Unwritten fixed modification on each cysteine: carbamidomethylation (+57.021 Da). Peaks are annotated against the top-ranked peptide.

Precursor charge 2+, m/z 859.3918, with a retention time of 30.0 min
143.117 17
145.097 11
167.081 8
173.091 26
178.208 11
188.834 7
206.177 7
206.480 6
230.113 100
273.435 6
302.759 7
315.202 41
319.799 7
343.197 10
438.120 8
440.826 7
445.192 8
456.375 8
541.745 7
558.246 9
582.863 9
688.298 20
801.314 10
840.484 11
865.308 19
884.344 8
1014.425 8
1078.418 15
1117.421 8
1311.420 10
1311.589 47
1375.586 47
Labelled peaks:
y4+ 558.246
y6+ +CM[Oxidation] 865.308
y8+ +NV 1078.418
y11+ +PSL 1375.586
y11++ 688.298
b2+ +TA 173.091
b3+ +G 230.113
b4+ +I 343.197
y6-CH4SO+ 801.314
y8-CH4SO+ 1014.425
y11-CH4SO+ 1311.589
a2+ 145.097
a4+ 315.202
Call: TAGIPSLNVCM[Oxidation]NCHK, fairly confident
Molecular formula: C69H116N22O23S3
Monoisotopic mass: 1716.7746 Da
Backbone bonds with an ion: 6 of 14
Source protein: Cytochrome c, class I (Fjoh_1634, A5FJF1)
Location: 285-299
Neutral mass: 1716.769 Da
Stretches of unproven order: T1-A2, P5-L7, N8-V9, C10-M11, N12-K15

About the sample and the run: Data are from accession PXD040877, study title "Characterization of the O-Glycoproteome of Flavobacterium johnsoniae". Taxon: Flavobacterium johnsoniae UW101. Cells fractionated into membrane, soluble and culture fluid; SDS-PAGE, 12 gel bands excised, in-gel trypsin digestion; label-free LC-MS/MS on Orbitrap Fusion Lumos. The protein sample was treated with trypsin for digestion. Measurements were performed with Orbitrap Fusion Lumos as the instrument.